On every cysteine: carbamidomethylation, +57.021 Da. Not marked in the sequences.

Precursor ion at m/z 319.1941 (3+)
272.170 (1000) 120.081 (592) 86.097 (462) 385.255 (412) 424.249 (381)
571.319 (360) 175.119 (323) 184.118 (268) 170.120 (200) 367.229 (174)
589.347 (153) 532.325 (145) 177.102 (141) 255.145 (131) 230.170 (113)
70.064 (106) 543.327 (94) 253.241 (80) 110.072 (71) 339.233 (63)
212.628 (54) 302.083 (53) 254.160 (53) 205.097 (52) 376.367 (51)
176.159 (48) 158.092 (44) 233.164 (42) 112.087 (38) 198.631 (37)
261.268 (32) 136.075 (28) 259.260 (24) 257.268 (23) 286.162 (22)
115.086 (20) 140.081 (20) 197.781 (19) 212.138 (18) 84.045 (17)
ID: LARTEPLR, low or LARTELPR, very low
Ion assignments, taking the likeliest candidate: 70.064 (imm P); 84.045 (imm E-H2O); 86.097 (imm L/I); 112.087 (imm R-NH3); 158.092 (y1-NH3); 175.119 (y1); 286.162 (b5++); 385.255 (y3); 543.327 (a5); 571.319 (b5)

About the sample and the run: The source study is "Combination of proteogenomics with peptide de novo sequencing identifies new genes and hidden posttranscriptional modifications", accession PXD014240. The sample comes from Sordaria macrospora. Sample details: strain: R19027 (wild type); genotype: wild type; genome: PRJNA391581; material: mycelium; time: 7 days; medium: BMM liquid medium; method: trypsin digestion, pH 8. The peptides come from proteins digested with trypsin.